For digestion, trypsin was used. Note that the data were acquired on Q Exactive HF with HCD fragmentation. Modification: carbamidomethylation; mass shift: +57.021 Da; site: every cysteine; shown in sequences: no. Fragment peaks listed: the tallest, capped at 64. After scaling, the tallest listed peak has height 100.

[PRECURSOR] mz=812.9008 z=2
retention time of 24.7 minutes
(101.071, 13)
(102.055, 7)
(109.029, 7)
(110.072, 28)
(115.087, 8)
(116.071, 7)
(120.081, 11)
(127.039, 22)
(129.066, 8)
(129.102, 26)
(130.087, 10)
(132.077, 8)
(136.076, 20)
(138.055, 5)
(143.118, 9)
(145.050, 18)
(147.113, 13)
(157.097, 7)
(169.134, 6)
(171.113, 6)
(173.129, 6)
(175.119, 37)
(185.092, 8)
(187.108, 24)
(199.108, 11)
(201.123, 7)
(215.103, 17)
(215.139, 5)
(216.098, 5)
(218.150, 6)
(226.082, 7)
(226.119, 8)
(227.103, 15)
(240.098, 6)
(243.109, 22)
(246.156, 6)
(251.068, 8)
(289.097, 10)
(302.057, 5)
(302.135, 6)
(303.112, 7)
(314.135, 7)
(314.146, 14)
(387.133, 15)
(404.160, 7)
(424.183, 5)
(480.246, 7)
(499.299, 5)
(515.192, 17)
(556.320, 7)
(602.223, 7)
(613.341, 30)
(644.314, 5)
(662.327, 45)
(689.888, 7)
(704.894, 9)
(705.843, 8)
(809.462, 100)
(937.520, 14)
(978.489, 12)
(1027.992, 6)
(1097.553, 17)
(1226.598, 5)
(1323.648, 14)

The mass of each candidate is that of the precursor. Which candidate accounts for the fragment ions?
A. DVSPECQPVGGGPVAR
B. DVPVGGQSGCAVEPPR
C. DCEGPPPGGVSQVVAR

DVSPECQPVGGGPVAR, option A. b and y ions that find a matching peak: 14 for A, 3 for B and 2 for C.

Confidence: confident
What each peak is: y1 = 175.119 | y2 = 246.156 | y5 = 499.299 | y6 = 556.320 | y7 = 613.341 | y9 = 809.462 | y10 = 937.520 | y11 = 1097.553 | y12 = 1226.598 | y13 = 1323.648 | y13^2 = 662.327 | y14^2 = 705.843 | b2 = 215.103 | b3 = 302.135 | a2 = 187.108 | int VG-CO = 129.102 | int VA-CO = 143.118 | int VG = 157.097 | int VA = 171.113 | int SP = 185.092 | int PE-CO = 199.108 | int QP = 226.119 | int PE = 227.103 | int CQ = 289.097 | int SPE = 314.135 | int PEC = 387.133 | int PECQ = 515.192 | Q immonium = 101.071 | E immonium = 102.055